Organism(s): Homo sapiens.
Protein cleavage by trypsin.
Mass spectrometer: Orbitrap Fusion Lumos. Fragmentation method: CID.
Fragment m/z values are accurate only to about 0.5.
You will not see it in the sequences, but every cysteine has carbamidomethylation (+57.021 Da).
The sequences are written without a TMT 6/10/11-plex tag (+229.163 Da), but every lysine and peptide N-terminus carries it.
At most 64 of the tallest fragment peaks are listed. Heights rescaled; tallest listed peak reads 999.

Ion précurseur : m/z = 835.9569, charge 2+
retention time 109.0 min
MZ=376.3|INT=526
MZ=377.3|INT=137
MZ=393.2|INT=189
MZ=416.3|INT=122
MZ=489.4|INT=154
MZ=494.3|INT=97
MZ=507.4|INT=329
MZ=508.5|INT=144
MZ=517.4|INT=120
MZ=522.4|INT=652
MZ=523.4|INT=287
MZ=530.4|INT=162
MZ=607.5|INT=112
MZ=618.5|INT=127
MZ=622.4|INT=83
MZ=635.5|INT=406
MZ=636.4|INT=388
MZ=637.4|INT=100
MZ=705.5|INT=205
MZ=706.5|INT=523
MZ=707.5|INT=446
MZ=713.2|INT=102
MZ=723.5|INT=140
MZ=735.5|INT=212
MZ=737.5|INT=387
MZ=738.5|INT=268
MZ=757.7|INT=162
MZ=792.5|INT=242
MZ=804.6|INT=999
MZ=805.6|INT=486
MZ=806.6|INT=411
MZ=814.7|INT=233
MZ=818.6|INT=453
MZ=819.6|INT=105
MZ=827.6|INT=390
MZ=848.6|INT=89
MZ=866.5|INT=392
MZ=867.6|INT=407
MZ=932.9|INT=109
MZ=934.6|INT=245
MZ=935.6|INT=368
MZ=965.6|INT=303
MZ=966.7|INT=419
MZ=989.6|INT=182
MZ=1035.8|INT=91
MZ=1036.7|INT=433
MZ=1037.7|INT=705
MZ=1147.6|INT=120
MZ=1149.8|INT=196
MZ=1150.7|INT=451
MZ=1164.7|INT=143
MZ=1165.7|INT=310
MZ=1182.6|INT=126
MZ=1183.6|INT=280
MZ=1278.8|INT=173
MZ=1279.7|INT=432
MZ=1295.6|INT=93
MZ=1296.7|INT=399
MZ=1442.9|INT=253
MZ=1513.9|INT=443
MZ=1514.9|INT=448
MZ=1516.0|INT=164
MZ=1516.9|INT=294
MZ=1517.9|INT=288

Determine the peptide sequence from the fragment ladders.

Precursor m/z 835.9569, charge 2+, neutral mass 1669.899 Da.

y ions read from the C-terminal end; the starting point is water plus a proton (19.018):
y1 376.3: +357.3 = K(+229.16)
y2 507.4: +131.1 = M
y3 636.4: +129.0 = E
y4 737.5: +101.1 = T
y5 866.5: +129.0 = E
y6 965.6: +99.1 = V
y7 1036.7: +71.1 = A
y8 1149.8: +113.1 = L/I
y9 1278.8: +129.0 = E
Step from the final y ion to the whole peptide (MH+): 392.1 = Y with the terminal +229.16

b ions: N-terminus first, starting mass one proton (1.007):
b1 393.2: +392.2 = Y with the terminal +229.16
b2 522.4: +129.2 = E
b3 635.5: +113.1 = L/I
b4 706.5: +71.0 = A
b6 934.6: +228.1 = perhaps D + L/I, or E + V, or M + P, or N + N (order unknown)
b8 1164.7: +230.1 = perhaps D + D, or E + T, or M + V (order unknown)
b9 1295.6: +130.9 = M
Subtracting water and the last b ion from MH+: 357.3 = K(+229.16)

The matched peptide is YEIAVETEMK, calculated mass 1669.900 Da. The steps do not tell L from I, so the letters chosen there are not shown by the ladders.

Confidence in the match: 0.99
Assigned peaks:
  376.3 y1
  377.3 y1 13C
  393.2 b1
  489.4 y2-18
  494.3 a2
  507.4 y2
  508.5 y2 13C
  522.4 b2
  523.4 b2 13C
  607.5 a3
  618.5 y3-18 or b3-17
  635.5 b3
  636.4 y3
  637.4 y3 13C
  706.5 b4
  737.5 y4
  848.6 y5-18
  866.5 y5
  934.6 b6
  965.6 y6
  1036.7 y7
  1149.8 y8
  1164.7 b8
  1278.8 y9
  1295.6 b9